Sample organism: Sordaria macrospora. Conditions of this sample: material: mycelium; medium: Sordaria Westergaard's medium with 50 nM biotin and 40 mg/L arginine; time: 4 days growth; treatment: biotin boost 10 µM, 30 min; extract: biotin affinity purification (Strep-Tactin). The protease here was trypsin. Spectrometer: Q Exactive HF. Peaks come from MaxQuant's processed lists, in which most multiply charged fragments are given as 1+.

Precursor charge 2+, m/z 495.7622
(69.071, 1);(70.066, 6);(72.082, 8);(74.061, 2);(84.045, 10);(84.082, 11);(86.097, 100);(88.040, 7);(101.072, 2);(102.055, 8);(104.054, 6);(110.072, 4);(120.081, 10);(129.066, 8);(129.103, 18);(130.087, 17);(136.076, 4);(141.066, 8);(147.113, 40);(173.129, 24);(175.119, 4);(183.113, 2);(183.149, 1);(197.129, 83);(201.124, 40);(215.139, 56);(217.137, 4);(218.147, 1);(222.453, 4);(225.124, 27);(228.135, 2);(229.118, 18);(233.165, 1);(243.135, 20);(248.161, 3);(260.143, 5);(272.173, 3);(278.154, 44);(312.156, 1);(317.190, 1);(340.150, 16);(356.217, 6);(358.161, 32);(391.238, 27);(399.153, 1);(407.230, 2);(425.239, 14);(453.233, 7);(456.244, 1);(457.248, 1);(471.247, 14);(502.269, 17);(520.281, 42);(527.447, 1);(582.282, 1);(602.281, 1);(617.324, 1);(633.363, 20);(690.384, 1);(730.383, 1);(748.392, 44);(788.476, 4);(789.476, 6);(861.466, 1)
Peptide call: ELDIELMK 99%
Calculated mass: 989.5103 Da
Matched intensity: 75%
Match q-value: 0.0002
Source protein: Septin-type G domain-containing protein (SMACR_06002, A0A8S8ZEW2)
Position in protein: 148-155
Taxon: Sordaria macrospora
Order taken from the database: E1-L2
Matched peaks: 84.045 -> imm. E-H2O; 84.082 -> imm. K-NH3; 86.097 -> imm. L/I; 88.040 -> imm. D; 102.055 -> a1; 104.054 -> imm. M; 129.103 -> y1-H2O; 130.087 -> y1-NH3; 147.113 -> y1; 201.124 -> int LD-CO; 215.139 -> a2; 225.124 -> b2-H2O; 229.118 -> int LD; 243.135 -> b2; 260.143 -> y2-H2O; 278.154 -> y2; 317.190 -> y5^2+; 340.150 -> b3-H2O; 356.217 -> int IEL; 358.161 -> b3; 391.238 -> y3; 453.233 -> b4-H2O; 471.247 -> b4; 502.269 -> y4-H2O; 520.281 -> y4; 582.282 -> b5-H2O; 633.363 -> y5; 730.383 -> y6-H2O; 748.392 -> y6